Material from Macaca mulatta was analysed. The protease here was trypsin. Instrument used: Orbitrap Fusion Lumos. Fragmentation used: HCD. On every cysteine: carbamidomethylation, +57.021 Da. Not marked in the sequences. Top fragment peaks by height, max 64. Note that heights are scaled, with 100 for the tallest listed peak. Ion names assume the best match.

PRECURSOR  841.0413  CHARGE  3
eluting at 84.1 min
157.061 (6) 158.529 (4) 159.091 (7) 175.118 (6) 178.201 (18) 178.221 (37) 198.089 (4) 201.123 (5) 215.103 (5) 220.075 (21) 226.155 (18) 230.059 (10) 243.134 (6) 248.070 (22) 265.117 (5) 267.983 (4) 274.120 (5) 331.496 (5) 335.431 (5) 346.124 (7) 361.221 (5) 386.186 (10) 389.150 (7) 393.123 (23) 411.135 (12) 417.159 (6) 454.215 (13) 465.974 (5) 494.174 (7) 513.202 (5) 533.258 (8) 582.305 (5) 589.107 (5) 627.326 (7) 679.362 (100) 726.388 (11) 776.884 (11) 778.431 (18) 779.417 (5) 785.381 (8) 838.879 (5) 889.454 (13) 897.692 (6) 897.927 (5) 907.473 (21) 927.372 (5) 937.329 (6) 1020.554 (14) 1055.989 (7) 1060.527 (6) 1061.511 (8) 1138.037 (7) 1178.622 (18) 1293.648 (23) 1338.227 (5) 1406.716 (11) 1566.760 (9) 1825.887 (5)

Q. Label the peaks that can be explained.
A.
454.215  y3 +CFK
582.305  y4 +K
679.362  y5 +P
778.431  y6 +V
907.473  y7 +E
1020.554  y8 +I
1178.622  y10 +GT
1293.648  y11 +D
1406.716  y12 +I
1566.760  y13 +C
1055.989  y18²⁺
248.070  b2 +CS
411.135  b3 +Y
889.454  y7-H2O
230.059  b2-H2O
393.123  b3-H2O
494.174  b4-H2O
937.329  b8-H2O
220.075  a2
226.155  internal PK
243.134  internal IE
265.117  internal YT
274.120  internal CI
346.124  internal TED
386.186  internal PKC
389.150  internal CID
417.159  internal TEDA

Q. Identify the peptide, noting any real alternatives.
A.
1. CSYTEDAQCIDGTIEVPKCFK 0.99

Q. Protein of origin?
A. Beta-2-glycoprotein 1 (APOH, F6UM69), residues 333 to 353 (other genes whose proteins hold it: 1).

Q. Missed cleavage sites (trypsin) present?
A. 1 altogether: after K18.

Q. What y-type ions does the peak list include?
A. y3, y4, y5, y6, y7, y8, y10, y11, y12, y13 and y18.